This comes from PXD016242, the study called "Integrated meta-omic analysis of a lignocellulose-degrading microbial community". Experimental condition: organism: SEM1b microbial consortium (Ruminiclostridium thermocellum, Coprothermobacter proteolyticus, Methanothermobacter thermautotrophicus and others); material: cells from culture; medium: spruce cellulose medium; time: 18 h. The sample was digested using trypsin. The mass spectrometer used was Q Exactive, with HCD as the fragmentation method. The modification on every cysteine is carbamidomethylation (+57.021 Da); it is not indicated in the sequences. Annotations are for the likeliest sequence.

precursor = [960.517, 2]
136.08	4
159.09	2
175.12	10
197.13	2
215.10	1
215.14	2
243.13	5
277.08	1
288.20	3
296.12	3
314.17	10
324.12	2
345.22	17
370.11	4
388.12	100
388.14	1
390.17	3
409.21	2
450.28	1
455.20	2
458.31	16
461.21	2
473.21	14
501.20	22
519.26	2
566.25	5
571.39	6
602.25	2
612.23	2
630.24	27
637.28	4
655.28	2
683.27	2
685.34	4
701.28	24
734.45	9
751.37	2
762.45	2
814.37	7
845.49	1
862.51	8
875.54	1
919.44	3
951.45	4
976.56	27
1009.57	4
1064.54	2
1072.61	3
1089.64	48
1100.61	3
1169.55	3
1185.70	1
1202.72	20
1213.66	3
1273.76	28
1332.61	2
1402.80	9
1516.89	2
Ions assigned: 288.20 = y2 | 345.22 = y3 | 458.31 = y4 | 571.39 = y5 | 734.45 = y6 | 862.51 = y7 | 976.56 = y8 | 1089.64 = y9 | 1202.72 = y10 | 1273.76 = y11 | 1402.80 = y12 | 845.49 = y7-NH3 | 1072.61 = y9-NH3 | 1185.70 = y10-NH3 | 388.12 = b3-NH3 | 501.20 = b4-NH3 | 630.24 = b5-NH3 | 701.28 = b6-NH3 | 814.37 = b7-NH3 | 1169.55 = b10-NH3 | 1332.61 = b11-NH3 | 215.14 = int(LE-CO) | 243.13 = int(LE) | 277.08 = int(EM(ox)) | 314.17 = int(LEA) | 390.17 = int(EM(ox)L) | 461.21 = int(M(ox)LEA) | 519.26 = int(LNQY) | 136.08 = Y immonium
Candidate peptides:
1) QEM(ox)LEAILNQYILGVR(me), about even
Precursor neutral mass: 1919.019 Da